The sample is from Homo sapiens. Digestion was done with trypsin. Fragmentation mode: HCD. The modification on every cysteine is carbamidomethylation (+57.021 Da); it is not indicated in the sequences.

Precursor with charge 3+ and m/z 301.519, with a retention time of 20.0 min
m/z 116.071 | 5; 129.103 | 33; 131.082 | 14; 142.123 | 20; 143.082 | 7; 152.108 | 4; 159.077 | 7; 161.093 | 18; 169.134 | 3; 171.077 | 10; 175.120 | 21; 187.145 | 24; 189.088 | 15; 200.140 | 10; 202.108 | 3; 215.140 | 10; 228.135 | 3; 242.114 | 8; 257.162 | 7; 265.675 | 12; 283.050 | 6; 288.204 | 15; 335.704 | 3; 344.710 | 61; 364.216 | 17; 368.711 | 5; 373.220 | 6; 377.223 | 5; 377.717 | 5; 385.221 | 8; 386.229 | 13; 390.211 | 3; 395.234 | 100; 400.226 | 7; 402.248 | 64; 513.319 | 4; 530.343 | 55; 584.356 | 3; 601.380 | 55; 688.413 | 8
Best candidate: ITSAKNIR
Posterior probability: 0.99
Formula: C38H71N13O12 | Monoisotopic mass: 901.5345 Da | Share of listed intensity explained: 80% | Source protein: TBC1 domain family member 9 (TBC1D9, Q6ZT07) | Residues: 1240-1247 | Residues whose order the peaks leave open: none
Marked peaks:
- 131.082: int(SA-CO)
- 159.077: int(SA)
- 161.093: int(TS-CO)
- 171.077: int(TS-H2O)
- 175.120: y1+
- 187.145: a2+
- 189.088: int(TS)
- 200.140: int(AK)
- 215.140: b2+
- 228.135: int(NI)
- 257.162: y4-NH3++
- 265.675: y4++
- 288.204: y2+
- 335.704: y6-H2O++
- 344.710: y6++
- 385.221: y3-NH3+
- 386.229: y7-H2O++
- 395.234: y7++
- 402.248: y3+
- 513.319: y4-NH3+
- 530.343: y4+
- 584.356: y5-NH3+
- 601.380: y5+
- 688.413: y6+